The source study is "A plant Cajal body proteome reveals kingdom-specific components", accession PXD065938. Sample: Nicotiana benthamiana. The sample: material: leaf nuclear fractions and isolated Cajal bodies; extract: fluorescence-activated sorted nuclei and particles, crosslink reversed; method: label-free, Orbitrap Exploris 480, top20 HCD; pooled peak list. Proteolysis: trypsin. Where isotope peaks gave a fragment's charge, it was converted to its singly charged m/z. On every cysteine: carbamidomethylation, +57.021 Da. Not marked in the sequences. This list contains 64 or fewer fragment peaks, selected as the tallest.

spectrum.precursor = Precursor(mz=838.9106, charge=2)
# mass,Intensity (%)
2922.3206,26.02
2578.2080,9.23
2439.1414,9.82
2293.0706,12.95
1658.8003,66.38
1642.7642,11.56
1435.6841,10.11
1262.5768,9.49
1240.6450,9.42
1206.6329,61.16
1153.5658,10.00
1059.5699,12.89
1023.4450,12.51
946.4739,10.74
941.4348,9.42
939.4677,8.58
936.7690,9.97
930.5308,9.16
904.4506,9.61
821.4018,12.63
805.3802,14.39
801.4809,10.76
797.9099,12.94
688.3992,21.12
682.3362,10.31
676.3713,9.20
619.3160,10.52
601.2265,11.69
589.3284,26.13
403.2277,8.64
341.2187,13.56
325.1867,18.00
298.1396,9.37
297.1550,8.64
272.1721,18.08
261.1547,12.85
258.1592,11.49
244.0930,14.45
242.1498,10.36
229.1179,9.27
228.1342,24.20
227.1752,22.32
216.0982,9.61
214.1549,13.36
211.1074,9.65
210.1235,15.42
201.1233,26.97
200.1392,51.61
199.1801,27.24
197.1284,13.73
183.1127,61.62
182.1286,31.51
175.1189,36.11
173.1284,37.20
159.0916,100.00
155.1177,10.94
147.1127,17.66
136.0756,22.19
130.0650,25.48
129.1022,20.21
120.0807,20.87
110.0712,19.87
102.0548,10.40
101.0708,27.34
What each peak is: y1 +R (175.1189) | y3 +LD (403.2277) | y5 +SV (589.3284) | y6 +V (688.3992) | y7 +I (801.4809) | y8 +E (930.5308) | y9 +E (1059.5699) | y12 +DNM(+15.99) (1435.6841) | b2 +QL (242.1498) | b5-NH3 (601.2265) | a1 (101.0708) | a2 (214.1549) | Imm-E (102.0548)
Candidate: QLDNM(+15.99)EEIVSVLDR
Certainty: very strong
Modified residues: oxidation on M5
Error: -1.2 ppm
Intensity explained: 17%
Bond coverage: 8 of 13